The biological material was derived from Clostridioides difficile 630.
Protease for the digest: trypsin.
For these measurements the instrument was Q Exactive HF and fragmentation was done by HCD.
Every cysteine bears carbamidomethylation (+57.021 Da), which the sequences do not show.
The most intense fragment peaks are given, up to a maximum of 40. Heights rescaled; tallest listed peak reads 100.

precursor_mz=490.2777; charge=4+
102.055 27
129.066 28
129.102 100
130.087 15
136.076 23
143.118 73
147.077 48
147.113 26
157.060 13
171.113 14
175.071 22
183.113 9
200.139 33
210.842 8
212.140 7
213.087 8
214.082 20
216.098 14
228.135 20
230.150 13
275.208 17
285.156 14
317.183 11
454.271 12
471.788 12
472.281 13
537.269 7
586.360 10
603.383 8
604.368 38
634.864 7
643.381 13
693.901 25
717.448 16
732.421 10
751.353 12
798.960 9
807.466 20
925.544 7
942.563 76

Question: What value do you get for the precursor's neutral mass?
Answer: 1957.082 Da, the result of (m/z minus 1.00728) times 4.

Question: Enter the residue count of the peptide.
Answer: A total of 18 residues.

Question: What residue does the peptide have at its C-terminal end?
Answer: Lysine, K.

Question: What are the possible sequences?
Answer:
1) SSGINLTNTKPIENTIKK: 99%

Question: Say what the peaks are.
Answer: 102.055 = E immonium | 129.102 = y1-H2O+ | 130.087 = y1-NH3+ | 143.118 = internal-GI-CO | 147.077 = a2+ | 147.113 = y1+ | 157.060 = b2-H2O+ | 171.113 = internal-GI | 175.071 = b2+ | 200.139 = internal-IN-CO | 212.140 = internal-TK-H2O | 214.082 = b3-H2O+ | 216.098 = internal-TN | 228.135 = internal-IN | 230.150 = internal-TK | 275.208 = y2+ | 285.156 = internal-GIN | 471.788 = y8++ | 586.360 = y10++ | 603.383 = y5+ | 634.864 = y11-NH3++ | 643.381 = y11++ | 693.901 = y12++ | 732.421 = y6+ | 807.466 = y14++ | 925.544 = y8-NH3+ | 942.563 = y8+

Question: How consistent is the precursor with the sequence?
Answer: theoretical_mz=490.2784; error=-1.4 ppm.

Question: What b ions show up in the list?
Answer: b2.

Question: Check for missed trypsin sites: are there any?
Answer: Missed sites: 1, after K17.

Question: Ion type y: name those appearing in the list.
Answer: y1, y2, y5, y6, y8, y10, y11, y12 and y14.